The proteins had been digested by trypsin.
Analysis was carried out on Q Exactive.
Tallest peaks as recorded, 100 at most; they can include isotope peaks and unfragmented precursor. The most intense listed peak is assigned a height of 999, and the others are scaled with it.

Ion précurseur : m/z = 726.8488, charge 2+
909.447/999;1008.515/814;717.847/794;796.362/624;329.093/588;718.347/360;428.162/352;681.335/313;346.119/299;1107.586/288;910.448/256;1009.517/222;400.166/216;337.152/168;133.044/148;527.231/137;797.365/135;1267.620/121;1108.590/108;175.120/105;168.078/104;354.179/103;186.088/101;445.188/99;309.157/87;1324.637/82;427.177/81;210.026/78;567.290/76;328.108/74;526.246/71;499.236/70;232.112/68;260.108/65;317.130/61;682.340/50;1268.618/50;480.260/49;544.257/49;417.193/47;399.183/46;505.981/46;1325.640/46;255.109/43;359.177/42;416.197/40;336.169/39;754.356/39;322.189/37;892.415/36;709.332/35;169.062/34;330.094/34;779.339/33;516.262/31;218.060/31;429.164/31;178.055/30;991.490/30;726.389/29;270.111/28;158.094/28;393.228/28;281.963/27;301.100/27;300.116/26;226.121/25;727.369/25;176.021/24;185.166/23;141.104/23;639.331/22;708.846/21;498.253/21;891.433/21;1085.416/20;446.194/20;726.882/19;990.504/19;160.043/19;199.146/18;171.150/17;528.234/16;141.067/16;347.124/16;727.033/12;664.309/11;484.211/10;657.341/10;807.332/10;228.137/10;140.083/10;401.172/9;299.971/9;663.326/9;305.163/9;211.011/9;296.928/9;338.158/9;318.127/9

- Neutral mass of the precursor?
  Subtract 1.00728 from the m/z and multiply the result by 2: 1451.683 Da.

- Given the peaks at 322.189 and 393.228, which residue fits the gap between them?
  Subtraction gives 71.039, which matches the residue mass of alanine (A) (71.037).

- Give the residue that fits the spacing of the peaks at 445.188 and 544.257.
  It works out to 99.069, which fits valine (V) (residue mass 99.068).

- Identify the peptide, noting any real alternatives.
  QGC(cam)VVIDNSSAFR
Conf.: very strong

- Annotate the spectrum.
  133.044 C(cam) immonium; 158.094 a2; 168.078 b2-H2O; 169.062 b2-NH3; 171.150 internal VV-CO; 175.120 y1; 186.088 b2; 199.146 internal VV; 218.060 internal GC(cam); 232.112 internal C(cam)V-CO; 260.108 internal C(cam)V; 305.163 y2-NH3; 317.130 internal GC(cam)V; 318.127 a3; 322.189 y2; 328.108 b3-H2O; 329.093 b3-NH3; 330.094 b3-NH3 isotope; 346.119 b3; 347.124 b3 isotope; 359.177 internal C(cam)VV; 393.228 y3; 416.197 internal GC(cam)VV; 417.193 a4; 427.177 b4-H2O; 428.162 b4-NH3; 429.164 b4-NH3 isotope; 445.188 b4; 446.194 b4 isotope; 480.260 y4; 516.262 a5; 526.246 b5-H2O; 527.231 b5-NH3; 528.234 b5-NH3 isotope; 544.257 b5; 567.290 y5; 639.331 b6-H2O; 657.341 b6; 663.326 y6-H2O; 664.309 y6-NH3; 681.335 y6; 682.340 y6 isotope; 717.847 prec-H2O(2+); 718.347 prec-H2O(2+) isotope; 754.356 b7-H2O; 779.339 y7-NH3; 796.362 y7; 797.365 y7 isotope; 891.433 y8-H2O; 892.415 y8-NH3; 909.447 y8; 910.448 y8 isotope; 990.504 y9-H2O; 991.490 y9-NH3; 1008.515 y9; 1009.517 y9 isotope; 1107.586 y10; 1108.590 y10 isotope; 1267.620 y11; 1268.618 y11 isotope; 1324.637 y12; 1325.640 y12 isotope

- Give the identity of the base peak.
  The ion y8 gives the peak at m/z 909.447; it corresponds to the last 8 residues (IDNSSAFR), charge 1+.